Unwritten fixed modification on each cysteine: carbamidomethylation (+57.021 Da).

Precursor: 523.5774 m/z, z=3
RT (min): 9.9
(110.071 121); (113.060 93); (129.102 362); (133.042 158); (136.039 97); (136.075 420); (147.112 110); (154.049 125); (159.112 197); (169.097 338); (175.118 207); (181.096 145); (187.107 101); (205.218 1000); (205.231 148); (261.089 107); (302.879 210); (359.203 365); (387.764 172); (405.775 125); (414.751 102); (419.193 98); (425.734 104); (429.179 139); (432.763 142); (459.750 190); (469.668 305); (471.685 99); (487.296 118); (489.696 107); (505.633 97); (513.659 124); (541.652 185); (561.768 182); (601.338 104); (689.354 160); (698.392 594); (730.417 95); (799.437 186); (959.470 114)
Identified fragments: 175.118 (y1); 359.203 (y3); 487.296 (y4); 601.338 (y5); 698.392 (y6); 799.437 (y7); 959.470 (y8); 561.768 (y9^2); 261.089 (b2); 429.179 (b4-H2O); 133.042 (immonium C(cam)); 136.075 (immonium Y)
Hits:
  [Delta:H(2)C(2)]-SM[Oxidation]SVYCTPNKPSR (prob. 90%)
Monoisotopic mass: 1567.7123 Da
Error: -1.2 ppm
Matched intensity: 34%
Cleavages seen: 9 of 12
Residues the ladder does not order: S1-M2, S3-V4, P11-S12

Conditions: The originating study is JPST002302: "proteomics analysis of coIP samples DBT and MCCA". Species: Mus musculus. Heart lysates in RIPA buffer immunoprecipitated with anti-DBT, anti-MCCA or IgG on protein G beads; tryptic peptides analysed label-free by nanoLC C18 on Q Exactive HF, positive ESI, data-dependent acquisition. Experimental condition: treatment: anti-DBT antibody pull-down. The peptides result from digestion with trypsin. The fragmentation method was HCD.